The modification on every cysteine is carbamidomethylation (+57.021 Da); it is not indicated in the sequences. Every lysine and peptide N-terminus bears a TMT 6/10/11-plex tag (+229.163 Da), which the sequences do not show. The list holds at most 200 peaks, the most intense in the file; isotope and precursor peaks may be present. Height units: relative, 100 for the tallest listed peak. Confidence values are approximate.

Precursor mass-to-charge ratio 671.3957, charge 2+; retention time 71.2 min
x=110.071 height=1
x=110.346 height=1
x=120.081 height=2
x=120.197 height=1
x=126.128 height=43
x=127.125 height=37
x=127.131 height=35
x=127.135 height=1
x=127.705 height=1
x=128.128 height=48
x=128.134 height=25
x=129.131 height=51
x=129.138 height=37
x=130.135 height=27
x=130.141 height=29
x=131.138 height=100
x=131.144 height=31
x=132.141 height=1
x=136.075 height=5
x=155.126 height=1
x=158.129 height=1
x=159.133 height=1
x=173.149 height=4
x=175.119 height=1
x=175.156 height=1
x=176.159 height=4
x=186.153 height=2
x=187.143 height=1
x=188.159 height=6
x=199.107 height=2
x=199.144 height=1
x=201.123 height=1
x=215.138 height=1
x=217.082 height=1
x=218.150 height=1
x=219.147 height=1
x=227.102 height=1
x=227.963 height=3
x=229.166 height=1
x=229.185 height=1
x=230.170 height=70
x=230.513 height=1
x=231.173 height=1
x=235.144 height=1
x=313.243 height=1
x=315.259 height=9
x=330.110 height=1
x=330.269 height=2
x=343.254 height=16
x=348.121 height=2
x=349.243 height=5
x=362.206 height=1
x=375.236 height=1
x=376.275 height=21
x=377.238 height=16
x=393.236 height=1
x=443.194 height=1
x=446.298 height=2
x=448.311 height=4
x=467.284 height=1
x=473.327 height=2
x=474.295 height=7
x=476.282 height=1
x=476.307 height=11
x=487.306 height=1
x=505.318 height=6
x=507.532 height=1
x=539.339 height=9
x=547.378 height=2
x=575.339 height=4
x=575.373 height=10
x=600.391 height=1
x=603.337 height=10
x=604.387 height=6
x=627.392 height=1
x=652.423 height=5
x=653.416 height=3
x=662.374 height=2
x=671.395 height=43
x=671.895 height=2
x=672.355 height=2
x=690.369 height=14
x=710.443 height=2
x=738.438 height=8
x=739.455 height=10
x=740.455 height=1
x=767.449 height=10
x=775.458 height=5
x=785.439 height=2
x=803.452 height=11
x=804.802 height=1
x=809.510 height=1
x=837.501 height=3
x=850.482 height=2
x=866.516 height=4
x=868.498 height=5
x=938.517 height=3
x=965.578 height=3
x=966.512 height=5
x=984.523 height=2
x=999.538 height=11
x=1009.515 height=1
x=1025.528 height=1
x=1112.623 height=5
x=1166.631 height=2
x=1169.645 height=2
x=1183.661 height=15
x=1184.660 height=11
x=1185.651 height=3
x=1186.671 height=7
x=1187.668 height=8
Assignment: LMESLYK (high, 99%)
Modifications: only the fixed ones
Molecular formula: C56[13C]8H106N10[15N]2O16S
Monoisotopic mass: 1340.7780 Da
Precursor error: -0.8 ppm
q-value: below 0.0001
Precursor neutral mass: 1340.777 Da
Order not fixed by the main ion series: none
Explained peaks: 126.128 (reporter); 127.125 (reporter); 127.131 (reporter); 127.135 (reporter); 128.128 (reporter); 128.134 (reporter); 129.131 (reporter); 129.138 (reporter); 130.135 (reporter); 130.141 (reporter); 131.138 (reporter); 131.144 (reporter); 132.141 (reporter isotope); 136.075 (Imm-Y); 230.170 (whole tag); 231.173 (whole tag isotope); 315.259 (a1); 330.110 (internal MES-H2O); 343.254 (b1); 348.121 (internal MES); 376.275 (y1); 446.298 (a2); 474.295 (b2); 539.339 (y2); 575.339 (a3); 603.337 (b3); 652.423 (y3); 662.374 (a4); 671.395 (precursor++); 671.895 (precursor++ isotope); 690.369 (b4); 739.455 (y4); 740.455 (y4 isotope); 775.458 (a5); 785.439 (b5-H2O); 803.452 (b5); 850.482 (y5-H2O); 868.498 (y5); 938.517 (a6); 966.512 (b6); 999.538 (y6)

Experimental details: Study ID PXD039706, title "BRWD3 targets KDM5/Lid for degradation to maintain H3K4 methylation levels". The material is from Drosophila melanogaster. Protein digestion was performed with trypsin. Instrument: Orbitrap Fusion; fragmentation: HCD.